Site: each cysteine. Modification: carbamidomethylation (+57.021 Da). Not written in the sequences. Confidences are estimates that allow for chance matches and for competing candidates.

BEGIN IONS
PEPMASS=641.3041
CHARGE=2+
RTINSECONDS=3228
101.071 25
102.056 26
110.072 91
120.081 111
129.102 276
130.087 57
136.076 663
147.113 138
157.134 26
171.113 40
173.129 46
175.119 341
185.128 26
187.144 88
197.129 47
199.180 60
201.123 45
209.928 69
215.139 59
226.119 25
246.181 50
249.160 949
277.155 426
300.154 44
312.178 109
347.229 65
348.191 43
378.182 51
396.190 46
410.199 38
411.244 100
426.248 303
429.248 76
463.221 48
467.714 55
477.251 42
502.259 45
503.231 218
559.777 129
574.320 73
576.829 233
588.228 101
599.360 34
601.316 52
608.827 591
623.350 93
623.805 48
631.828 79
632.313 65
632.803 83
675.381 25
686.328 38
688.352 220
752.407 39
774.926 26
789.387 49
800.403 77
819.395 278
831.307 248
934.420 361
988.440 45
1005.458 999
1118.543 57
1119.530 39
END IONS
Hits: {"YLADMNYVHR": 0.70, "YLAN[+0.9840]MNYVHR": 0.20}
Peaks accounted for (first sequence): 110.072 = immonium H, 136.076 = immonium Y, 157.134 = int LA-CO, 175.119 = y1, 185.128 = int LA, 249.160 = a2, 277.155 = b2, 300.154 = int LAD, 312.178 = y2, 348.191 = b3, 410.199 = y6²⁺, 411.244 = y3, 463.221 = b4, 467.714 = y7²⁺, 503.231 = y8²⁺, 559.777 = y9²⁺, 688.352 = y5, 819.395 = y6, 934.420 = y7, 988.440 = y8-NH3, 1005.458 = y8, 1118.543 = y9

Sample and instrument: The sample was taken from Homo sapiens. Digestion of the proteins employed trypsin. Dissociation method: HCD.